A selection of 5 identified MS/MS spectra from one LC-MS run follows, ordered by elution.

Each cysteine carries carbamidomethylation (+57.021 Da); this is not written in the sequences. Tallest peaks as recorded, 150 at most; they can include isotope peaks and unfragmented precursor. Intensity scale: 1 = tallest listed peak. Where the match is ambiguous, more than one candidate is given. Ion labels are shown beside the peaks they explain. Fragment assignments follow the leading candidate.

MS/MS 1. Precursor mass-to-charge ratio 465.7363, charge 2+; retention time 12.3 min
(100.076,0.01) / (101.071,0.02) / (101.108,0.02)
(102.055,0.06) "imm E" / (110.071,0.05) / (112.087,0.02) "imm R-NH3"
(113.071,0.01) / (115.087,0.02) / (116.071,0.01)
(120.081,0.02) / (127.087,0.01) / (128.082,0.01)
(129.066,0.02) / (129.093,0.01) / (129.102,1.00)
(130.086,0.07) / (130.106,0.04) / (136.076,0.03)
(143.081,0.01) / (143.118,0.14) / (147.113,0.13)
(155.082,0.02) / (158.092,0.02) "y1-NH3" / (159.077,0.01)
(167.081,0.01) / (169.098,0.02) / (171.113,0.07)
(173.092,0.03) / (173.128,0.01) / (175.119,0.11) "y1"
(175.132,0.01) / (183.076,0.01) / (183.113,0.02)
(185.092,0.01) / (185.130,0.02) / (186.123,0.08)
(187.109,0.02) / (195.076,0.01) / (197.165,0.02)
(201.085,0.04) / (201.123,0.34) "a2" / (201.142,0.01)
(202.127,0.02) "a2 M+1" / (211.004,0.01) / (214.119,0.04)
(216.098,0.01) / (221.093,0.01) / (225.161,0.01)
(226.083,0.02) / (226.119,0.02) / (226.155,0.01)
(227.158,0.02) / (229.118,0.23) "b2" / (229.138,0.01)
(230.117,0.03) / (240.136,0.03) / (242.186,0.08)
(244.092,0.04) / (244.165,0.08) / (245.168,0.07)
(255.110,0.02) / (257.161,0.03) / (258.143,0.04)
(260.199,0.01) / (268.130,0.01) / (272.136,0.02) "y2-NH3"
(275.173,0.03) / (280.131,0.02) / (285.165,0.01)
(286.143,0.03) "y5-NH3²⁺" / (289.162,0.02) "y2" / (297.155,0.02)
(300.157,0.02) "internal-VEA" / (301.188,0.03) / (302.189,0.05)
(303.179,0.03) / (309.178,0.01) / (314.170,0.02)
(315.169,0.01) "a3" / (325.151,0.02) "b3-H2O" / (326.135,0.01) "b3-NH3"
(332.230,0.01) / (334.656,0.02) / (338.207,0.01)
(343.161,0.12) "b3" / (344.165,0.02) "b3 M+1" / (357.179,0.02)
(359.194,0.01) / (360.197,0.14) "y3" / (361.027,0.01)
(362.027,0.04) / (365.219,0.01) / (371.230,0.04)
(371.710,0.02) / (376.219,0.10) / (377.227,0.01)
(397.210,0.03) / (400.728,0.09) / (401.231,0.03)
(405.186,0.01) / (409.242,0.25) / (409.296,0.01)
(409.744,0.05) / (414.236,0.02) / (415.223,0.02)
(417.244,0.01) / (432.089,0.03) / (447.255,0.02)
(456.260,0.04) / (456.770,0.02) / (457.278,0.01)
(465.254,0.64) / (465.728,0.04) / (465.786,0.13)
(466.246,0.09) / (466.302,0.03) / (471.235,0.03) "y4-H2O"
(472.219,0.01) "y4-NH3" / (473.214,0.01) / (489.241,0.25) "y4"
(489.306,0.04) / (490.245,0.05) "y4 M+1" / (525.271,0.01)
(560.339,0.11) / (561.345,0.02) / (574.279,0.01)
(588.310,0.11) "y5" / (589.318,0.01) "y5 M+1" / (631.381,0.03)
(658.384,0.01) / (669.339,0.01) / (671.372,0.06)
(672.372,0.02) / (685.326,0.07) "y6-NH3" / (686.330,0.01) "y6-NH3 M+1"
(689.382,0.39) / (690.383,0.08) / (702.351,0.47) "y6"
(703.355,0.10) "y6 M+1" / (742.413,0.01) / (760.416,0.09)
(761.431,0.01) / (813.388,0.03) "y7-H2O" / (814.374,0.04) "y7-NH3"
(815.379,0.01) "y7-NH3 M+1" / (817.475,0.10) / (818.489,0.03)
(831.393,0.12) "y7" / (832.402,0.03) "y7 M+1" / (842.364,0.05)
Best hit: VENVEANR (prob. 99%)
Calculated mass: 929.4567 Da
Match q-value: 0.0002
Protein: Fructose-bisphosphate aldolase (AXG93_4324s1250, A0A176VZW8)
Probably mixed in: IKEAITQK/2 at m/z 465.78, with y1 147.113, b2 242.186, y2 275.173, b3 371.230, y3 376.219, y4 489.306, y5 560.339, y6 689.382, y7 817.475

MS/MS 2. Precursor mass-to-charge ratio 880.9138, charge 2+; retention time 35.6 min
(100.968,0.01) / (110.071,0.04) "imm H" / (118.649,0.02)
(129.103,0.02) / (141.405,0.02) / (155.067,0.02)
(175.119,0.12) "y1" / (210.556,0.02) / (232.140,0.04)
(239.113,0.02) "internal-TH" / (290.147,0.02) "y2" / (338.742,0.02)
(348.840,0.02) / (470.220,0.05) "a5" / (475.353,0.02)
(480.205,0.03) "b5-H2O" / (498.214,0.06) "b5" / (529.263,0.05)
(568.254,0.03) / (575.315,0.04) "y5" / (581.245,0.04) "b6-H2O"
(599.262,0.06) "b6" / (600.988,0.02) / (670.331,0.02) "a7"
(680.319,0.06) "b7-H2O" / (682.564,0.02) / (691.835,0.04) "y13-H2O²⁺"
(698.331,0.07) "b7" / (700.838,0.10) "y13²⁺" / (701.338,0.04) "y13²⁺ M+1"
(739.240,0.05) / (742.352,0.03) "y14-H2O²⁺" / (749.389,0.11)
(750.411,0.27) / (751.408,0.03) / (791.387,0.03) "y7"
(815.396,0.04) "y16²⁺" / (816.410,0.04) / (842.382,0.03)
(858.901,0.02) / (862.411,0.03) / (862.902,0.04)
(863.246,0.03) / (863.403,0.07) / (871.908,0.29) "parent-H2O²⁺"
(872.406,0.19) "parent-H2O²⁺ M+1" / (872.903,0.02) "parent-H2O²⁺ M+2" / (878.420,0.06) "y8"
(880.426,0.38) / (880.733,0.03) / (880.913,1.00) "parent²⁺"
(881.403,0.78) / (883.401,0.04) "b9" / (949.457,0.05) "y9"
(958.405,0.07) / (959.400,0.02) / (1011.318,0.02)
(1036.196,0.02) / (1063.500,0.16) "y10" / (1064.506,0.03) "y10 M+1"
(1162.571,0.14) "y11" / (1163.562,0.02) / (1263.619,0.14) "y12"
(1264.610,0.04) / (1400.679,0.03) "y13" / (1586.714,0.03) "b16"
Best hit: MGATHTVNASSESVVDR (prob. 99%)
Calculated mass: 1759.8159 Da
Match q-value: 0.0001

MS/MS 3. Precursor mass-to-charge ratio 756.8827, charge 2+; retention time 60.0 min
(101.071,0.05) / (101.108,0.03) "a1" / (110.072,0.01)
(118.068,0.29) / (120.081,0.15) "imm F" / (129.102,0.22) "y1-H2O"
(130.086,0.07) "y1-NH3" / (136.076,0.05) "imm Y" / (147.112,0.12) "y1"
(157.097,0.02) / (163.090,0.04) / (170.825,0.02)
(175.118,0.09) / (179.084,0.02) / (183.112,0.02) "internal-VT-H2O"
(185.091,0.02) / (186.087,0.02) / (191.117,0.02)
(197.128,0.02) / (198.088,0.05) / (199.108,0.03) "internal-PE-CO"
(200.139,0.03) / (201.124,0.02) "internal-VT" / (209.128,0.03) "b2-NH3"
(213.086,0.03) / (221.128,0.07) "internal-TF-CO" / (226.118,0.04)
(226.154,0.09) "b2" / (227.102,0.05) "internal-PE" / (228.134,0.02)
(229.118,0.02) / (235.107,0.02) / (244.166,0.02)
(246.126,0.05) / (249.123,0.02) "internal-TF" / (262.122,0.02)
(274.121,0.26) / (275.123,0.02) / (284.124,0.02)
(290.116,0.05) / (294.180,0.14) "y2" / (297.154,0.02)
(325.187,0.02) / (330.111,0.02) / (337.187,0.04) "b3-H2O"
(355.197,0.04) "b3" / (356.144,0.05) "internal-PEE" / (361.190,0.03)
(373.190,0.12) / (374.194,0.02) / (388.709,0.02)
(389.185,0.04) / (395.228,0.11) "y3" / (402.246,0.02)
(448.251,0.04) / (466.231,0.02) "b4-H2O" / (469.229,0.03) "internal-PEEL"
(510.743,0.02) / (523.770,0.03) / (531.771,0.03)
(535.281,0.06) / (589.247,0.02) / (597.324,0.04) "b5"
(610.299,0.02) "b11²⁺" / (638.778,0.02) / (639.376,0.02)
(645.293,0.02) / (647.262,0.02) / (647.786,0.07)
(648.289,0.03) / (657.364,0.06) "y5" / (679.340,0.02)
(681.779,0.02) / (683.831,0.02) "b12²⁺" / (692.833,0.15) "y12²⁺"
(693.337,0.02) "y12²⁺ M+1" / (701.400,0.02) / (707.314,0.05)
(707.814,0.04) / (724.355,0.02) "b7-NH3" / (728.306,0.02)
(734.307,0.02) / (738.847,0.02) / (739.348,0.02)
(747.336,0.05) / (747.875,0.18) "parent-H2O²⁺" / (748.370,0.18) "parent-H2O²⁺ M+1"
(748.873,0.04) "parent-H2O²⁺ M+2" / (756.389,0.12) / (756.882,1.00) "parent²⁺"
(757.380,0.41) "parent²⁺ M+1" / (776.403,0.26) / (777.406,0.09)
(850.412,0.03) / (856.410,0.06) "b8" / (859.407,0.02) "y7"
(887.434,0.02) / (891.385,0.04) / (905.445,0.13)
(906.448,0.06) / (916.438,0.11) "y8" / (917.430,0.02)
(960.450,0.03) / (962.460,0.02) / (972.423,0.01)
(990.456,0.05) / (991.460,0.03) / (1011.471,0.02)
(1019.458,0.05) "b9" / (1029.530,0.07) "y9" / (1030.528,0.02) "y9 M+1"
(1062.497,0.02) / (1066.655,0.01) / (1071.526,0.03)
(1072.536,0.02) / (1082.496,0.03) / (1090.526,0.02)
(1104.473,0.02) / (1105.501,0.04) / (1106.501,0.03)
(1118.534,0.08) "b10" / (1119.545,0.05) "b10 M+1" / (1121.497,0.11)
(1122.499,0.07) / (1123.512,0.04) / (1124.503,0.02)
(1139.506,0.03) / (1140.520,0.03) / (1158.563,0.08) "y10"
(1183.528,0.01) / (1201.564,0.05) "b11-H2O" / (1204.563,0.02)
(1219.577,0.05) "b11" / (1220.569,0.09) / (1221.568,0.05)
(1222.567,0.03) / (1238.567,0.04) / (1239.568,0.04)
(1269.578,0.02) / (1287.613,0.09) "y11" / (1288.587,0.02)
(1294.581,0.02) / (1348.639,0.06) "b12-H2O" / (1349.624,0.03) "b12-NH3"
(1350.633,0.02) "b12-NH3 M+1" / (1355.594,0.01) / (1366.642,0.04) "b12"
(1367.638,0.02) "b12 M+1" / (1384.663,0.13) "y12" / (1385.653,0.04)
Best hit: KPEELGSDYVTFK (prob. 99%)
Calculated mass: 1511.7508 Da
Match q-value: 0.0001
Protein: EF-hand domain-containing protein (AXG93_4620s1440, A0A176VWZ9)

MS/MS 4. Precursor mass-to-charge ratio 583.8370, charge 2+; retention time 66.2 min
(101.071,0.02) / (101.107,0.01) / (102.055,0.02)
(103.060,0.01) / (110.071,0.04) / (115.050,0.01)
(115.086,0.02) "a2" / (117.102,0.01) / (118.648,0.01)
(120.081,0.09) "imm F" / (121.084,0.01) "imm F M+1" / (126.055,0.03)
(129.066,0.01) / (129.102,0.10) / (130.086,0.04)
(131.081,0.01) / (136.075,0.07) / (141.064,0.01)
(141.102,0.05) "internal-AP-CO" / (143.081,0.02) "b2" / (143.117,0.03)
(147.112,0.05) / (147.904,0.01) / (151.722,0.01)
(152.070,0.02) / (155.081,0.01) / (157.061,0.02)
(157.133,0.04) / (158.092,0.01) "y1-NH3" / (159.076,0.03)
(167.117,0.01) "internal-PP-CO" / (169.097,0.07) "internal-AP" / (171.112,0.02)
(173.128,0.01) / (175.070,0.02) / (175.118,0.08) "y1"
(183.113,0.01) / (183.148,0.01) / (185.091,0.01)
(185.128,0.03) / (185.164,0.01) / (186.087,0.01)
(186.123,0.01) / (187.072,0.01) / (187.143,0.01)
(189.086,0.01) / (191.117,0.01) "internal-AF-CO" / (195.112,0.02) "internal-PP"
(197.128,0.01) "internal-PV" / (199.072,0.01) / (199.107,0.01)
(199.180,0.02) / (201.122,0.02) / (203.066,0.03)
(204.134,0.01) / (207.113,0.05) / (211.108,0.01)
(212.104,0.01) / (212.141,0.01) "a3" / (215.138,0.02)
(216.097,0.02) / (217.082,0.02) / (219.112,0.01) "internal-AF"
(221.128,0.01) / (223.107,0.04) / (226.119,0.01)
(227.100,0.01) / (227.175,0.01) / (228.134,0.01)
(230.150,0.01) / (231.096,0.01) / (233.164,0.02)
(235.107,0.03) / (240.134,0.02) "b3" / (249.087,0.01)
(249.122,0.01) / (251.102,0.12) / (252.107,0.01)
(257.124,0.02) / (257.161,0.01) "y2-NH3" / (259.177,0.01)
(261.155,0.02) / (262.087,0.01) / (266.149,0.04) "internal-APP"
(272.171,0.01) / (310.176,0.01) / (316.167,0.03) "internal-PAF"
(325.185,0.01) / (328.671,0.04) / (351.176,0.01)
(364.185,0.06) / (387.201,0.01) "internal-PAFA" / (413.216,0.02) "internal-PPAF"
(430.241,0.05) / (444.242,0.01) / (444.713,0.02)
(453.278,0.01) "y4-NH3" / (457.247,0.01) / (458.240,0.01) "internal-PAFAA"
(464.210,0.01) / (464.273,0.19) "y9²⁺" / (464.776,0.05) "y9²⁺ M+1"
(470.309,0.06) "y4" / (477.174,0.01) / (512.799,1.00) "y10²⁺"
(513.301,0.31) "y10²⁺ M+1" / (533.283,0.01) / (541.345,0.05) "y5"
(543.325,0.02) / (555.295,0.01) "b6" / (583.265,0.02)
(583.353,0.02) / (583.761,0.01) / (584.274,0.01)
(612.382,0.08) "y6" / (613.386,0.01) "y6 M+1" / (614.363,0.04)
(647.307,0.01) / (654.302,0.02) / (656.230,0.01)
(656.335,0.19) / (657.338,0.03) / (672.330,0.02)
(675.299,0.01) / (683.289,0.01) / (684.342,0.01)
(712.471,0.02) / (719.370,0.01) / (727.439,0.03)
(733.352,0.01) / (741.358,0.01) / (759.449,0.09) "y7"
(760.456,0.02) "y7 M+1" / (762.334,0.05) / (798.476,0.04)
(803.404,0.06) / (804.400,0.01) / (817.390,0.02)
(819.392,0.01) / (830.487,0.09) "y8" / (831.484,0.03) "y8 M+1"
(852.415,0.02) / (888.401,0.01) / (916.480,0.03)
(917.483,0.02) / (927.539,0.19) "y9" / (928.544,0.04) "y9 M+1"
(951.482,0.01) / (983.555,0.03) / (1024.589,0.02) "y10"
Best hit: AAPPAFAAPVVR (prob. 99%)
Calculated mass: 1165.6608 Da
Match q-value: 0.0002
Protein: Protein transport protein SEC23 (AXG93_3719s1380, A0A176VM71)

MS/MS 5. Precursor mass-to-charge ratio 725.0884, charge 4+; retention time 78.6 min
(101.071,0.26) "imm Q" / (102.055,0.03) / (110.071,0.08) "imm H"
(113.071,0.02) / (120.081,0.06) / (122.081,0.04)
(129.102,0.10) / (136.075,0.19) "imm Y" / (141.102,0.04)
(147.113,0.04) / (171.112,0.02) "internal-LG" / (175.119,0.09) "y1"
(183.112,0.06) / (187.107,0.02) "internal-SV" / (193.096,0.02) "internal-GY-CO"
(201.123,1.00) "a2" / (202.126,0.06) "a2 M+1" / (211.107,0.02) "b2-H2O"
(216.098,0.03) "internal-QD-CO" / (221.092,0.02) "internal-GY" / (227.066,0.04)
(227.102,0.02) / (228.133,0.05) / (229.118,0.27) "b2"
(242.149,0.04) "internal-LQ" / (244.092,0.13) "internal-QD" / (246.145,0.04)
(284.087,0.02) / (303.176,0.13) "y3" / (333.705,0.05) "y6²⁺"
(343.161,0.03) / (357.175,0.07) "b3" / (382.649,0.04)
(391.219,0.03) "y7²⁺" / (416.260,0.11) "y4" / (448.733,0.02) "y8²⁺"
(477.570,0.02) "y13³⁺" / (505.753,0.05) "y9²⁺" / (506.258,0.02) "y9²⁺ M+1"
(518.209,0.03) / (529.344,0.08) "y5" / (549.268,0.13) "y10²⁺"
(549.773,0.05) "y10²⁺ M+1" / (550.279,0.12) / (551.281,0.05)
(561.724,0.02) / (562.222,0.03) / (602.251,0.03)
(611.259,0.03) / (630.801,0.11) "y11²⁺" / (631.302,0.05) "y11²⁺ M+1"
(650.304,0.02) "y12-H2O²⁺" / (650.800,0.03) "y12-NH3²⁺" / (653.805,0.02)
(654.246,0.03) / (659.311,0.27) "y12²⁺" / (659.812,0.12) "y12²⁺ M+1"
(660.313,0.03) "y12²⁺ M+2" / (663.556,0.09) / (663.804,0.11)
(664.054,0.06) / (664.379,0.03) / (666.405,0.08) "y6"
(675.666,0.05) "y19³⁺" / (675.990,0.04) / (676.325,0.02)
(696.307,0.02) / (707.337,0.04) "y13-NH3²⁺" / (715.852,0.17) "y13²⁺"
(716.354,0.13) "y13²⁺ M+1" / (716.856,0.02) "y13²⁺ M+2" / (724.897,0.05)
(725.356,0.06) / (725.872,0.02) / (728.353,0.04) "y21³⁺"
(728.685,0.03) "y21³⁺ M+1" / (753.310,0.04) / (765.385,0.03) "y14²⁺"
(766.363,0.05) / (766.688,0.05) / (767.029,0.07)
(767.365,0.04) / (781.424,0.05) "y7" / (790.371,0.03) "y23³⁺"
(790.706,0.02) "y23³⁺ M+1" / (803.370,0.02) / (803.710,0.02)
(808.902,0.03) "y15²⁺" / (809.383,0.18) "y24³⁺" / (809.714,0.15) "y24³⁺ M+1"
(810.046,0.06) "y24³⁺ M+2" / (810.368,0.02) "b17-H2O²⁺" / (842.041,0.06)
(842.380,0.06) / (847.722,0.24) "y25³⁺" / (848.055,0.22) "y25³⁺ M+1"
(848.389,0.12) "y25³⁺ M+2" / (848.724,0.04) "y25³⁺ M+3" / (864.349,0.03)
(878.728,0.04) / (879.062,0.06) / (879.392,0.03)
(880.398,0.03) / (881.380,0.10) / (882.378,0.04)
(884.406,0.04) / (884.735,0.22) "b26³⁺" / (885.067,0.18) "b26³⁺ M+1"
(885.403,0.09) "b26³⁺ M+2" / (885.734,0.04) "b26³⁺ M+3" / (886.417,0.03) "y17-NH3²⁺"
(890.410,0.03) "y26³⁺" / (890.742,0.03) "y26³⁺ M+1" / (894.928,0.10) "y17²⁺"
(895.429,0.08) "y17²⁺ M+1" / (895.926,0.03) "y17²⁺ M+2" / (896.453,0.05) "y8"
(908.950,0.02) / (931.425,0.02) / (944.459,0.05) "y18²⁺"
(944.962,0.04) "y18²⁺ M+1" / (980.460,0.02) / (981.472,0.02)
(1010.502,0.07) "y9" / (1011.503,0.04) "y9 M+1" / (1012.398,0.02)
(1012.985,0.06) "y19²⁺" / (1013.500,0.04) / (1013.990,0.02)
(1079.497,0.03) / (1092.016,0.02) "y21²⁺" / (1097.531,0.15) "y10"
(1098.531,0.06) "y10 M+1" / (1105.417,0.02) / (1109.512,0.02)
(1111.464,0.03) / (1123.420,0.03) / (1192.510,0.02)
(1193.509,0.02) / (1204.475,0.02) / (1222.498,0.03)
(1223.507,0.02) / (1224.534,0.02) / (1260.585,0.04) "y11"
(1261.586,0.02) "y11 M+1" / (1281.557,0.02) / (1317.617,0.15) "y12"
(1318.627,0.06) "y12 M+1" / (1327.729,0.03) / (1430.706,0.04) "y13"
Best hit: DLQDGADSAHVGDSVLGYSNDDHLLGAR (prob. 99%)
Calculated mass: 2896.3224 Da
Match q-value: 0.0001
Protein: BHLH domain-containing protein (AXG93_723s1170, A0A176VEA5)

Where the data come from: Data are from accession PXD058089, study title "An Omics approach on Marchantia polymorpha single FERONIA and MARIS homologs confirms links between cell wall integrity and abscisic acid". Material from Marchantia polymorpha was analysed. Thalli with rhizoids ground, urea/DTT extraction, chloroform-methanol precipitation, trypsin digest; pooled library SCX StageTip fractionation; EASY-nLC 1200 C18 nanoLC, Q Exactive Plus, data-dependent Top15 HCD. The sample: run type: fraction series; material: thallus with rhizoids; pooled conditions: Tak-1, Tak-2, Mpfer-1, Mpmri-1; extract: strong cation exchange fractionation; fraction: SCX fraction 7. Digest: trypsin. The measurements used Q Exactive Plus as the mass spectrometer and HCD for fragmentation.